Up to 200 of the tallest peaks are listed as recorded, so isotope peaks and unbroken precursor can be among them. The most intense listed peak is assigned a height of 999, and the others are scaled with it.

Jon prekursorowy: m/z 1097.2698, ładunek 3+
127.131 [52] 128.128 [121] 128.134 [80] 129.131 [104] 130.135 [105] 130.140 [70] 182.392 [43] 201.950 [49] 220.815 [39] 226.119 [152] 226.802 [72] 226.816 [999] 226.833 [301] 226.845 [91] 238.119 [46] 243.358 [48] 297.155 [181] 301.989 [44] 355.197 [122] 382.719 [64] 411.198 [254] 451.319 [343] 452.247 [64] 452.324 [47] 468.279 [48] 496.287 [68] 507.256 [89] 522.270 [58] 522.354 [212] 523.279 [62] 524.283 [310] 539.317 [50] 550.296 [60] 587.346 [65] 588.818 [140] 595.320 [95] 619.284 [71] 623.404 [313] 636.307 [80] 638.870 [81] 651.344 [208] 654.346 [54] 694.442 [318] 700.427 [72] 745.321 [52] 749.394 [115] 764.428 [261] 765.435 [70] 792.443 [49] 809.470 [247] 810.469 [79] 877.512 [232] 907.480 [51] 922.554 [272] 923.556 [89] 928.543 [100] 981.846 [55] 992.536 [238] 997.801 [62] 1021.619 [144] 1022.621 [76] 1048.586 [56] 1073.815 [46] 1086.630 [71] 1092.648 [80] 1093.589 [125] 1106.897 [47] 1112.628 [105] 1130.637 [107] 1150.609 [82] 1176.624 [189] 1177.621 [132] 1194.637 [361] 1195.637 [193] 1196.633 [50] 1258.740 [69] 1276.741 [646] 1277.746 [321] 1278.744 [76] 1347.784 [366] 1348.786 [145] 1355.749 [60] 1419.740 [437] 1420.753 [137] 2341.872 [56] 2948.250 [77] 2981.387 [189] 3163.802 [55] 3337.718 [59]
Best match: [+304.2071]-M[+15.9949]AQILDTTPQPAQNIAPSAVIDATAK[+304.2071] (99%)
PTMs: a TMTpro tag on the N-terminus, oxidation on M1 and a TMTpro tag on K26 | Elemental formula: C131[13C]14H243N33[15N]4O46S | Error: -0.3 ppm | Measured neutral mass: 3288.788 Da
Interpreted peaks: reporter 127.131 | reporter 128.128 | reporter 128.134 | reporter 129.131 | reporter 130.135 | reporter 130.140 | internal PQ 226.119 | internal QPA 297.155 | internal PSAV 355.197 | internal PAQN 411.198 | y1 451.319 | b1 452.247 | y1 isotope 452.324 | internal PSAVI 468.279 | internal PQPAQ 522.270 | y2 522.354 | b2 523.279 | internal PAQNI 524.283 | b3-CH4SO 587.346 | internal PAQNIA 595.320 | y3 623.404 | internal PQPAQN 636.307 | y10 2+ 638.870 | b3 651.344 | y4 694.442 | b4-CH4SO 700.427 | b4 764.428 | b4 isotope 765.435 | y5-NH3 792.443 | y5 809.470 | y5 isotope 810.469 | b5 877.512 | y6 922.554 | y6 isotope 923.556 | b6-CH4SO 928.543 | b6 992.536 | y7 1021.619 | y7 isotope 1022.621 | y18 2+ 1048.586 | y8 1092.648 | b7 1093.589 | b8-CH4SO 1130.637 | b8-H2O 1176.624 | b8-H2O isotope 1177.621 | b8 1194.637 | b8 isotope 1195.637 | b8 2nd isotope 1196.633 | y10-H2O 1258.740 | y10 1276.741 | y10 isotope 1277.746 | y10 2nd isotope 1278.744 | y11 1347.784 | y11 isotope 1348.786 | b10-CH4SO 1355.749 | b10 1419.740 | b10 isotope 1420.753

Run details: Proteins were cut into peptides with trypsin. Which instrument? Orbitrap Fusion Lumos.